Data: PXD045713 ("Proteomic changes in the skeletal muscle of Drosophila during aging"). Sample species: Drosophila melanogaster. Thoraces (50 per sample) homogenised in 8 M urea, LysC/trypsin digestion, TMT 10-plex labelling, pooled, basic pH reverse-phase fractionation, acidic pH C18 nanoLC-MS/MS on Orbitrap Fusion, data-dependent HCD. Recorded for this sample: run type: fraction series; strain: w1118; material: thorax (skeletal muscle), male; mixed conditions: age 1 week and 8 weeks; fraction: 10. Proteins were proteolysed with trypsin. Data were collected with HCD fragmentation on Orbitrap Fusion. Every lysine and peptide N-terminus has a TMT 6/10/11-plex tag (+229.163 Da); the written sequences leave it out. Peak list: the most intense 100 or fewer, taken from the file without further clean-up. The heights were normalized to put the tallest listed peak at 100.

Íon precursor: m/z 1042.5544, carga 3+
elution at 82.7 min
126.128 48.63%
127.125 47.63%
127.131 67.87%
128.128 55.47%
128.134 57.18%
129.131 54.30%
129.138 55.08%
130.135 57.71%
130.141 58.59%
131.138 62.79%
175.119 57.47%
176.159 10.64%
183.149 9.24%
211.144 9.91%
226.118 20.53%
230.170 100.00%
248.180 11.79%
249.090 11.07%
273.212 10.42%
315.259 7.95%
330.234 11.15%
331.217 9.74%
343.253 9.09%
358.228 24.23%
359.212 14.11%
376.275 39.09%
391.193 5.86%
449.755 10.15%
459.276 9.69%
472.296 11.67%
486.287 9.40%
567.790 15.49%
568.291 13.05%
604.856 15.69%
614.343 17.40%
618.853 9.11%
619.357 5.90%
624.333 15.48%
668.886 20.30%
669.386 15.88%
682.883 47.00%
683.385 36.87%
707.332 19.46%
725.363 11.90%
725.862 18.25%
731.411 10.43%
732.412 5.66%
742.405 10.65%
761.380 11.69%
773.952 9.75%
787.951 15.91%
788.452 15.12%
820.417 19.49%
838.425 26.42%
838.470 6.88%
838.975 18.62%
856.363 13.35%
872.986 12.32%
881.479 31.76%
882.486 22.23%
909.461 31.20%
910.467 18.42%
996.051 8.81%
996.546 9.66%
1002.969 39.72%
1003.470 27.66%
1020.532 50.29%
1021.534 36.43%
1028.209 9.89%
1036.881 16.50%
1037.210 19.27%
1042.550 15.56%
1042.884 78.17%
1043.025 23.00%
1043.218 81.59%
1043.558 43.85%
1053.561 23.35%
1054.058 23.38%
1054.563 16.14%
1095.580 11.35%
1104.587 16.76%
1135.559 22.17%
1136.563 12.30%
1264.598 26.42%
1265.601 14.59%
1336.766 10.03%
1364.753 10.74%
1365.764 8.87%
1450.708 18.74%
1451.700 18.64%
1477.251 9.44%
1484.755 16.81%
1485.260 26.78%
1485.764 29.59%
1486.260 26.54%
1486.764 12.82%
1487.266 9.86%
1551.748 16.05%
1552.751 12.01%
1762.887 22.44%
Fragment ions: 175.12 -> y1+, 391.19 -> y3+, 707.33 -> y6+, 820.42 -> y7+, 1020.53 -> y9+, 1135.56 -> y10+, 1264.60 -> y11+, 1450.71 -> y13+, 1551.75 -> y14+, 358.23 -> b1+, 486.29 -> b2+, 614.34 -> b3+, 742.41 -> b4+, 449.76 -> b5++, 618.85 -> b8++, 1364.75 -> b9+, 682.88 -> b9++, 731.41 -> b10++, 787.95 -> b11++, 838.47 -> b12++, 996.05 -> b15++, 1053.56 -> b16++, 881.48 -> b5-NH3+, 872.99 -> b13-H2O++, 1095.58 -> b17-NH3++, 330.23 -> a1+, 1336.77 -> a9+, 1036.88 -> precursor-NH3+++, 1042.55 -> precursor+++, 183.15 -> internal PL-CO, 211.14 -> internal PL, 226.12 -> internal PQ, 230.17 -> cleaved tag, 126.13 -> reporter, 127.13 -> reporter, 127.13 -> reporter, 128.13 -> reporter, 128.13 -> reporter, 129.13 -> reporter, 129.14 -> reporter, 130.14 -> reporter, 130.14 -> reporter, 131.14 -> reporter, 619.36 -> b8++ 13C, 683.39 -> b9++ 13C, 788.45 -> b11++ 13C, 882.49 -> b5-NH3+ 13C, 996.55 -> b15++ 13C, 1021.53 -> y9+ 13C, 1037.21 -> precursor-NH3+++ 13C, 1054.06 -> b16++ 13C, 1054.56 -> b16++ 13C2, 1136.56 -> y10+ 13C, 1265.60 -> y11+ 13C, 1365.76 -> b9+ 13C, 1451.70 -> y13+ 13C, 1552.75 -> y14+ 13C
ID: QQQQRPQLQPLTSVEDTVISQTSER, confident
Modifications: only the fixed ones; Chemical formula: C128[13C]4H222N39[15N]O47; Cleavages seen: 17 of 24; Measured neutral mass: 3124.641 Da; Residues whose order the peaks leave open: P6-L8, S13-V14, T17-V18, S20-T22, S23-E24